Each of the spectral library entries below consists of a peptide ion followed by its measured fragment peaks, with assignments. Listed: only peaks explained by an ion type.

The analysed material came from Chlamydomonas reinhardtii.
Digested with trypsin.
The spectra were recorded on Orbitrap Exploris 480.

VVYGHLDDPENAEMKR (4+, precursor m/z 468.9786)
158.093: 10% "y1-NH3"
171.150: 100% "a2"
175.120: 60% "y1"
195.088: 20% "int GH"
199.144: 19% "b2"
227.104: 13% "int PE"
317.672: 11% "y5²⁺"
358.151: 26% "int YGH"
374.693: 14% "y6²⁺"
434.256: 32% "y3"
479.230: 10% "y8-NH3²⁺"
481.204: 22% "int HLDD"
487.740: 50% "y8²⁺"
558.925: 20% "y14³⁺"
563.298: 54% "y4"
634.335: 51% "y5"
731.352: 26% "y6-NH3"
748.378: 77% "y6"
877.423: 20% "y7"
974.475: 22% "y8"
Probability correct: 99%